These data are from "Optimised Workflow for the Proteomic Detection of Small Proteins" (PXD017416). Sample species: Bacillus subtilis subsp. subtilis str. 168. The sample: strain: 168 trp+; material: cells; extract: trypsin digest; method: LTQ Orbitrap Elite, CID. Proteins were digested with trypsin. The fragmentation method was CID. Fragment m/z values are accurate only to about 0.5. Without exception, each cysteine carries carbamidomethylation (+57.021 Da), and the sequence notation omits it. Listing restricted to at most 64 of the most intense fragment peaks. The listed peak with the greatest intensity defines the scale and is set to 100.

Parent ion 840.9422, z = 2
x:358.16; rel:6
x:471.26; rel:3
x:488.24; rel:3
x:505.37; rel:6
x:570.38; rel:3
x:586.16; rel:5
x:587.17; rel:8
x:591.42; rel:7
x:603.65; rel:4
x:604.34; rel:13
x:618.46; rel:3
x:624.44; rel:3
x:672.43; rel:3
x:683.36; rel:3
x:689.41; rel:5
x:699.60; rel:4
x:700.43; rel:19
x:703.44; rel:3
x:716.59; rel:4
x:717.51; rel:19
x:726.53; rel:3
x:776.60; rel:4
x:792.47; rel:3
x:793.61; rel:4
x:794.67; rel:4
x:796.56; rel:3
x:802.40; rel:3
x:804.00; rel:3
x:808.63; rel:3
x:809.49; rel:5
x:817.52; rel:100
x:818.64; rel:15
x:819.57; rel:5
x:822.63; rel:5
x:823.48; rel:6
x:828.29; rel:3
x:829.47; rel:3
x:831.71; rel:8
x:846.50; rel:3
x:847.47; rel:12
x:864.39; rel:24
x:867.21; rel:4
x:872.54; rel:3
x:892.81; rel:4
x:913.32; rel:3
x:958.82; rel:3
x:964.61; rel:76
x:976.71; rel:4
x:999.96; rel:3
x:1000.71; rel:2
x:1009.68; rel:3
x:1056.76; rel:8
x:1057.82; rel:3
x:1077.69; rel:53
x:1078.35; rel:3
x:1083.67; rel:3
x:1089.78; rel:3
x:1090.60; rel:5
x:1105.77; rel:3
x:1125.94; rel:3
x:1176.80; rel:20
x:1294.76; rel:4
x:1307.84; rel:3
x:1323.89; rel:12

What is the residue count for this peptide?
A total of 14 residues.

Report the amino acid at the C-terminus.
R (arginine).

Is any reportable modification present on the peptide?
Negative.

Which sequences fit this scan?
NDQFVLFPEGFVLR
Confidence in the match: 0.99

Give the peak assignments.
b3 (358.16) | b4-NH3 (488.24) | b4 (505.37) | y5 (591.42) | b5 (604.34) | a6 (689.41) | b6-NH3 (700.43) | y6-NH3 (703.44) | b6 (717.51) | y7 (817.52) | y7 isotope (818.64) | b7-H2O (846.50) | b7-NH3 (847.47) | b7 (864.39) | y8 (964.61) | y9 (1077.69) | b9 (1090.60) | y10 (1176.80) | b11 (1294.76) | y11 (1323.89)